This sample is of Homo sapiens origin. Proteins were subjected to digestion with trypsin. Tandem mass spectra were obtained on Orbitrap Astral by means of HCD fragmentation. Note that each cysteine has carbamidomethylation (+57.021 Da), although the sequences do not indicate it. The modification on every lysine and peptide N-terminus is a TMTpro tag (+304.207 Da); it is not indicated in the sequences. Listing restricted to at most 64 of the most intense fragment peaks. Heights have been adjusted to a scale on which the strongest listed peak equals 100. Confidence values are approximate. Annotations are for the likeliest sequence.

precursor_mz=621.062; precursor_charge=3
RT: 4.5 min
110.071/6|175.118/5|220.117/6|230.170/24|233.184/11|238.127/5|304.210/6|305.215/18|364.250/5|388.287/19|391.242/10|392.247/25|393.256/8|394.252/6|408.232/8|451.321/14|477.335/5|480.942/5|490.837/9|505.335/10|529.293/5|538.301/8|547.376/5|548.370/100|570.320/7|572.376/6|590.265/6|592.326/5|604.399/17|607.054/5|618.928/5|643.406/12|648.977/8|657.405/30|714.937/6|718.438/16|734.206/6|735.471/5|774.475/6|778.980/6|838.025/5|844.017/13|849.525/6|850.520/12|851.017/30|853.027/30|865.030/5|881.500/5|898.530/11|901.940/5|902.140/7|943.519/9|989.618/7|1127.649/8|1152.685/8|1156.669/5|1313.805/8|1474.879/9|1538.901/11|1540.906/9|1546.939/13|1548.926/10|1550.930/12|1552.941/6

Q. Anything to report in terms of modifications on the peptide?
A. Negative.

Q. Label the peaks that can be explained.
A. 451.32 -> y1 +K | 548.37 -> y2 +P | 490.84 -> y3 2+ +K | 572.38 -> y4 2+ +Y | 735.47 -> y7 2+ +IVN | 392.25 -> b1 +S | 505.34 -> b2 +I | 604.40 -> b3 +V | 718.44 -> b4 +N | 881.50 -> b5 +Y | 1313.81 -> b6 +K | 657.41 -> b6 2+ | 364.25 -> a1 | 477.34 -> a2 | 305.22 -> cleaved tag

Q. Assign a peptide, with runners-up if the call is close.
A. SIVNYKPK
P(correct): 99%
Could also be: none